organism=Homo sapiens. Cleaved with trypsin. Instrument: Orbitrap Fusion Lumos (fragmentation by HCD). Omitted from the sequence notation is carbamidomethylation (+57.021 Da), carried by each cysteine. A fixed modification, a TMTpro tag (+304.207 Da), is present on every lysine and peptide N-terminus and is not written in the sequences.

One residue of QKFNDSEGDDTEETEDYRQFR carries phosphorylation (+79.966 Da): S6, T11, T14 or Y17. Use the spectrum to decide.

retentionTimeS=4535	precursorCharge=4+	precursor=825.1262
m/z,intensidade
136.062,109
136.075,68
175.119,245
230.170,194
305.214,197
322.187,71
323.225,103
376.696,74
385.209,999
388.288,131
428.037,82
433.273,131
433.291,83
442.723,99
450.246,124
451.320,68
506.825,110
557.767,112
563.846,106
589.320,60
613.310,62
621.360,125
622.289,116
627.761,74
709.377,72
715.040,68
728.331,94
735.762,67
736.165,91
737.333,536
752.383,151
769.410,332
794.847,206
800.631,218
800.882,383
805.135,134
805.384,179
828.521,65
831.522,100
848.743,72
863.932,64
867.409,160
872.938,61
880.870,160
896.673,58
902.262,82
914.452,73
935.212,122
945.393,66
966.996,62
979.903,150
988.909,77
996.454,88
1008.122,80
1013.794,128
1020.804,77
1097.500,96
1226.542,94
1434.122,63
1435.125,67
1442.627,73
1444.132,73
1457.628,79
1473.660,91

The peptide is QKFNDS(ph)EGDDTEETEDYRQFR; the site is S6. y11++ at 737.333, y12++ at 794.847 and y14++ at 880.870 can be matched with the modification on S6, but not with it on T11. The ion evidence from y11++ at 737.333, y12++ at 794.847 and y14++ at 880.870 matches a modified S6 and not a modification on T14. The fragment evidence, y5++ at 385.209, y11++ at 737.333 and y5 at 769.410, agrees with S6 but not with Y17.

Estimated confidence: high
Identified fragments:
175.12: y1
322.19: y2
450.25: y3
769.41: y5
385.21: y5++
442.72: y6++
557.77: y8++
622.29: y9++
1473.66: y11
737.33: y11++
794.85: y12++
880.87: y14++
945.39: y15++
433.27: b1
433.29: b2++
506.83: b3++
563.85: b4++
621.36: b5++
589.32: y4-NH3
752.38: y5-NH3
376.70: y5-NH3++
867.41: y6-NH3
996.45: y7-NH3
1097.50: y8-NH3
1226.54: y9-NH3
728.33: y11-H2O++
979.90: y16-H3PO4++
863.93: b10-H3PO4++
914.45: b11-H3PO4++
800.63: p-H3PO4++++
136.08: imm. Y
305.21: tag ion
800.88: p-H3PO4++++ 13C